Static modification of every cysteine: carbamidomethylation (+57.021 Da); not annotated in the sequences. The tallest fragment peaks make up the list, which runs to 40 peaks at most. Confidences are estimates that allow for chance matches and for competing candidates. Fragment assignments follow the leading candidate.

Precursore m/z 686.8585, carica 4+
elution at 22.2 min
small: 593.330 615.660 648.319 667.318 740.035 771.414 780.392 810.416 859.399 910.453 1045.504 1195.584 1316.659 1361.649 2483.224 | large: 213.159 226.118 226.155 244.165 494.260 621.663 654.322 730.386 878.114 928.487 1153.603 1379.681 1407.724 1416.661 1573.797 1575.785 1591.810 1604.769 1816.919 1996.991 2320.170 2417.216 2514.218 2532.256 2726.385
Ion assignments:
244.165	y2 +PK
494.260	y4 +SY
593.330	y5 +V
730.386	y6 +H
928.487	y8 +PT
1153.603	y10 +PQ
2417.216	y21
2532.256	y22 +D
213.159	b2 +LV
771.414	b7
1407.724	b12
1591.810	b14 +PS
1816.919	b16 +PQ
226.155	y2-H2O
2514.218	y22-H2O
1573.797	b14-H2O
1996.991	b18-H2O
2320.170	b21-H2O
2483.224	b22-H2O
226.118	internal PQ
Likeliest peptide: LVDSLKDQTNRHPSPQPTHVSYPK (0.90)
Formula: C120H190N36O38; Calculated monoisotopic mass: 2743.4042 Da; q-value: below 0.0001; Neutral mass: 2743.405 Da

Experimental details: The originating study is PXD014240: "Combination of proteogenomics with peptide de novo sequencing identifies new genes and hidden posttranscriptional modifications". Organism(s): Sordaria macrospora. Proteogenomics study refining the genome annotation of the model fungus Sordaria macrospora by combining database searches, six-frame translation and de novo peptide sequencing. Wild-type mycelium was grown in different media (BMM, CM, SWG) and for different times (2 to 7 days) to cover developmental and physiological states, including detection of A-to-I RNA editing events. Conditions of this sample: strain: R19027 (wild type); genotype: wild type; genome: PRJNA391581; material: mycelium; time: 7 days; medium: BMM liquid medium; method: trypsin digestion, pH 8. The digesting enzyme was trypsin.